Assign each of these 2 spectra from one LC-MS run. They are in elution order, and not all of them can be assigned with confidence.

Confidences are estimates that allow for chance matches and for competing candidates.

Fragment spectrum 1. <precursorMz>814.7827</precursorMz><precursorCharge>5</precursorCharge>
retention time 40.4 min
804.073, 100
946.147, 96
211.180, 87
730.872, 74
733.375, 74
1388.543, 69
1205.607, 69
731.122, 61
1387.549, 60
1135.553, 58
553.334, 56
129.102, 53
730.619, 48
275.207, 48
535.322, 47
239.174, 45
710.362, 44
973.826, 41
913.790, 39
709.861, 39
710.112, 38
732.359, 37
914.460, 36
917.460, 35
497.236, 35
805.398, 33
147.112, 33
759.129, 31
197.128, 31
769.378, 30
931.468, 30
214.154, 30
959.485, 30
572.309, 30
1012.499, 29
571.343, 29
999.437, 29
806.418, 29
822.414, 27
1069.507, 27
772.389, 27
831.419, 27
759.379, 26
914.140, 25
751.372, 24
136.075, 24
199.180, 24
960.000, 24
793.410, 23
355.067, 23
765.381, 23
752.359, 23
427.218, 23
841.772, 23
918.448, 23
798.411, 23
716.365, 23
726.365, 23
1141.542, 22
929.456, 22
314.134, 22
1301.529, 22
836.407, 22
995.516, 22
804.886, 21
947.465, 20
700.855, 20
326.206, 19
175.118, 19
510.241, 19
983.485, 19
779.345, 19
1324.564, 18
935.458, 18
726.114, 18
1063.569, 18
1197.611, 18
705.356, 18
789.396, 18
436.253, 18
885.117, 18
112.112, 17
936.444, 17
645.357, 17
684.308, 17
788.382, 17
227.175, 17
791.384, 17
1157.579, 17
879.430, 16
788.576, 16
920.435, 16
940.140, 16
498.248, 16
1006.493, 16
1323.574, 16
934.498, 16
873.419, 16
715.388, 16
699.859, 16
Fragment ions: none
Peptide candidates: unknown
Precursor neutral mass: 4068.877 Da

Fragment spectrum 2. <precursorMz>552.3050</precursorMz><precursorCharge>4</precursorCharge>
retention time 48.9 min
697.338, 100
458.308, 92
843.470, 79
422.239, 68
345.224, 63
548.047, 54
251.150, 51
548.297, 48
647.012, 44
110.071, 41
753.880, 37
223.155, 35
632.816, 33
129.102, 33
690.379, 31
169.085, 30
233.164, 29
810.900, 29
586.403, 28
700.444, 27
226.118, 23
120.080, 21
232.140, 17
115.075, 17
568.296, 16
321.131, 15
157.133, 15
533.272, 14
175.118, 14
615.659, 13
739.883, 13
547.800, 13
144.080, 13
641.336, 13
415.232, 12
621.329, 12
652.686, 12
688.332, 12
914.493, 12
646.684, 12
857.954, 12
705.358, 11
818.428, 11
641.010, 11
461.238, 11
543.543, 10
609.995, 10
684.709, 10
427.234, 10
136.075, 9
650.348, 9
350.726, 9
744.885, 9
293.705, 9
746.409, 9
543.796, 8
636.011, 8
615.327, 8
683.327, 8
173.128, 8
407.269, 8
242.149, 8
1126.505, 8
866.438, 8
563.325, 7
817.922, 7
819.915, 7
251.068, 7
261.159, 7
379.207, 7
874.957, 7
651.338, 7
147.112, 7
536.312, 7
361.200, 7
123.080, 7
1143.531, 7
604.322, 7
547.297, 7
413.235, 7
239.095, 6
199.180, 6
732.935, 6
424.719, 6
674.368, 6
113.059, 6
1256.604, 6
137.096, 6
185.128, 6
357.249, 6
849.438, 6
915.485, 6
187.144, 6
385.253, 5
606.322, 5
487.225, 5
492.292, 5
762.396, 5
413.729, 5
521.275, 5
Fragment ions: none
Peptide candidates: no peptide assigned
Precursor neutral mass: 2205.191 Da

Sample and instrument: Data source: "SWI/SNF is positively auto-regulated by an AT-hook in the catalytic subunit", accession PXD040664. Material from Saccharomyces cerevisiae was analysed. Experimental condition: material: purified SWI/SNF complex bound to nucleosomes; treatment: BS3 crosslinking; dose: 115 uM BS3; time: 2 h crosslinking. The protease here was trypsin. Measured on LTQ Orbitrap Elite (HCD).